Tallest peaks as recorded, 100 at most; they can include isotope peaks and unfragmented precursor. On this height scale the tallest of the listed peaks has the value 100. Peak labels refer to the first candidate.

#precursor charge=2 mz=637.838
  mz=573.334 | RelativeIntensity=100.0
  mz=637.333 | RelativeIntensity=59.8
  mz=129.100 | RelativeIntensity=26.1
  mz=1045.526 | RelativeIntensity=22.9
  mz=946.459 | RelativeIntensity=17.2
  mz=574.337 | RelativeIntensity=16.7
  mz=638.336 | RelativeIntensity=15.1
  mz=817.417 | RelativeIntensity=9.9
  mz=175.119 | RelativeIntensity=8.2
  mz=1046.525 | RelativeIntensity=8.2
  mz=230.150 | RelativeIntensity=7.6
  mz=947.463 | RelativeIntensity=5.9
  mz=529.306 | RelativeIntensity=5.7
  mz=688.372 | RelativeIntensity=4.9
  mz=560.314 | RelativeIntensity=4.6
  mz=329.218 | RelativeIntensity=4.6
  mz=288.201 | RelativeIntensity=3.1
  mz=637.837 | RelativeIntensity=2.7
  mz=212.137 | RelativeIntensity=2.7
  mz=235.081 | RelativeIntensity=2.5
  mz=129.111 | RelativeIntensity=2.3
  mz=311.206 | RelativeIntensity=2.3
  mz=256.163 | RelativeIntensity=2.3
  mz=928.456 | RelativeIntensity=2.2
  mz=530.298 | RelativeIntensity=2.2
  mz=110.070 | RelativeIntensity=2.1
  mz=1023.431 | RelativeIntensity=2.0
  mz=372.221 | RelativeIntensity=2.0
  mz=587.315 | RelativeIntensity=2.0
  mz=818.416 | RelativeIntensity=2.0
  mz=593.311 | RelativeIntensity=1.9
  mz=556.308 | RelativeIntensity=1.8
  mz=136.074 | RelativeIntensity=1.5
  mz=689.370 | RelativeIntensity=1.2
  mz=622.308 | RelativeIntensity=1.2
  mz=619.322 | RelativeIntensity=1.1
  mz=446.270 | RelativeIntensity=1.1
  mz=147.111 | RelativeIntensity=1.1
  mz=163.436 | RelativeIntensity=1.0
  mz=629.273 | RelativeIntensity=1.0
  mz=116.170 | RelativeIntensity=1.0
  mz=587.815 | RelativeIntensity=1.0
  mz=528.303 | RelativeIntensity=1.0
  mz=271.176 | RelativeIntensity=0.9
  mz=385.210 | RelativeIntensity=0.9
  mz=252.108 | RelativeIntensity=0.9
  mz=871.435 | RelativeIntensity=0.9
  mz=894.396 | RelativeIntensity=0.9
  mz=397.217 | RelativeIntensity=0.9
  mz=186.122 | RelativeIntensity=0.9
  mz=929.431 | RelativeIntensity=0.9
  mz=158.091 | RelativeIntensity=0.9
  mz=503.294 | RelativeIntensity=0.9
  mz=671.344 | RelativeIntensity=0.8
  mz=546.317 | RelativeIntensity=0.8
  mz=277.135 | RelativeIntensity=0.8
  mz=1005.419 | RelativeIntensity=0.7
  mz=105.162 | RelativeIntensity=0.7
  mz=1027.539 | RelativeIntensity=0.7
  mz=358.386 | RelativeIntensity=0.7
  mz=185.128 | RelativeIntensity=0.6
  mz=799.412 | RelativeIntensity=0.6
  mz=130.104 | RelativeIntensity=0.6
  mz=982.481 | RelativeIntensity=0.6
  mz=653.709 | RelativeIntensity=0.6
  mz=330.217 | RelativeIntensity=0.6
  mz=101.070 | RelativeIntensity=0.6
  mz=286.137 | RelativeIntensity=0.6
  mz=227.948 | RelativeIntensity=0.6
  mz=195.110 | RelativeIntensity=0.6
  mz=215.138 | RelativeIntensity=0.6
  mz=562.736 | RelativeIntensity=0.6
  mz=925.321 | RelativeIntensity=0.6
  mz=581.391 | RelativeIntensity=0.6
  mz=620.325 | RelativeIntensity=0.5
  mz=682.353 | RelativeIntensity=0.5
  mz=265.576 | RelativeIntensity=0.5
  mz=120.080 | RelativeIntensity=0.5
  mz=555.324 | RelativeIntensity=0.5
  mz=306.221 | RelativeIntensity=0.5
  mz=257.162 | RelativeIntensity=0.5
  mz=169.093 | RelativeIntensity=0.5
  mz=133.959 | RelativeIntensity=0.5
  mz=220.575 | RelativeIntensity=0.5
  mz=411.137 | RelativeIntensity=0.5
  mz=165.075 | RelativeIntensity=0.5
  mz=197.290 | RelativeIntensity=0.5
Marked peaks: 101.070 imm. Q, 158.091 y1-NH3, 175.119 y1, 212.137 b2-H2O, 230.150 b2, 271.176 y2-NH3, 288.201 y2, 311.206 b3-H2O, 329.218 b3, 503.294 y4, 560.314 y5, 587.315 y10++, 587.815 y10++ M+1, 637.837 p++, 671.344 y6-NH3, 688.372 y6, 689.370 y6 M+1, 799.412 y7-H2O, 817.417 y7, 818.416 y7 M+1, 929.431 y8-NH3, 946.459 y8, 947.463 y8 M+1, 1045.526 y9, 1046.525 y9 M+1
ID: TKVEEQGSQLR [99%]
Share of listed intensity explained: 30%
Bonds covered: 9 of 10
Neutral mass: 1273.661 Da
Order not fixed by the main ion series: S8-Q9

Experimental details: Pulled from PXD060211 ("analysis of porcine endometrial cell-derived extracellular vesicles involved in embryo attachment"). Taxon: Sus scrofa domesticus. Sample conditions: strain: primary endometrial cells; material: extracellular vesicles from cell culture medium; medium: DMEM without fetal bovine serum. Digestion of the proteins employed trypsin. The experiment used Q Exactive as its mass spectrometer.